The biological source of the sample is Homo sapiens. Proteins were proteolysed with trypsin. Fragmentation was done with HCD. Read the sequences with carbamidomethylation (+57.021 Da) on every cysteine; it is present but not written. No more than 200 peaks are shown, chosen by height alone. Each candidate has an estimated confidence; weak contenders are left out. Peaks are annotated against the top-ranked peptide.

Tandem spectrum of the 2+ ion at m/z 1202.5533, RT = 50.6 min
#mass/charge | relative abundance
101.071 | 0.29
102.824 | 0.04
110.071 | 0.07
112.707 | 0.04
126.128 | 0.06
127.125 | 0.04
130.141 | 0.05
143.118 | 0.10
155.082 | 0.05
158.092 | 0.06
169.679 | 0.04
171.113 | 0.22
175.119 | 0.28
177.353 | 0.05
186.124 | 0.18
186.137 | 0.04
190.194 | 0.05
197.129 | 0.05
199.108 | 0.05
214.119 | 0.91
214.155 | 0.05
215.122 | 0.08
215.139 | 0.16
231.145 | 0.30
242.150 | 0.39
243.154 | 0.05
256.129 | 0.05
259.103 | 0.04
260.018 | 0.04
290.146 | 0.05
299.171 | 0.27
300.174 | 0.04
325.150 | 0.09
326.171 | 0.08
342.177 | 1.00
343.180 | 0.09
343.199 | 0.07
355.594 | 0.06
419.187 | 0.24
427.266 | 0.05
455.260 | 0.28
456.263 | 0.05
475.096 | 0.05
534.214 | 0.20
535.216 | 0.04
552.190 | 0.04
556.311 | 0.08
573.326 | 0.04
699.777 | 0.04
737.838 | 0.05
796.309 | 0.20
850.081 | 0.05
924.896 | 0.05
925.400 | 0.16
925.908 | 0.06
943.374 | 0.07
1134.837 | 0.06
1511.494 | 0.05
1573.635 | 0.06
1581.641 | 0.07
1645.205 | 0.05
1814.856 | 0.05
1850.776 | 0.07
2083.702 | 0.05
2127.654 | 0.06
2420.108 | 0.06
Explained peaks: 101.071 -> immonium Q, 110.071 -> immonium H, 143.118 -> int(GI-CO), 155.082 -> int(PG), 158.092 -> y1-NH3, 171.113 -> int(GI), 175.119 -> y1, 186.124 -> a2, 197.129 -> int(LT-H2O), 199.108 -> int(TP), 214.119 -> b2, 214.155 -> int(LQ-CO), 215.122 -> b2 13C, 215.139 -> int(LT), 242.150 -> int(LQ), 243.154 -> int(LQ) 13C, 256.129 -> int(TPG), 290.146 -> y2, 325.150 -> b3-NH3, 342.177 -> b3, 343.180 -> b3 13C, 343.199 -> int(QLT), 419.187 -> y3, 427.266 -> a4, 455.260 -> b4, 456.263 -> b4 13C, 534.214 -> y4, 535.216 -> y4 13C, 556.311 -> b5, 796.309 -> y6, 924.896 -> y16++, 943.374 -> y7, 1581.641 -> y13
Interpretation: [Carbamyl]-GLQLTPGIGGMQQHFFDDEDR (very high, 99%)
PTMs: carbamylation on the N-terminus
Observed mass: 2403.092 Da
Order not fixed by the main ion series: G1-L2, P6-I8, G9-H14, F16-D17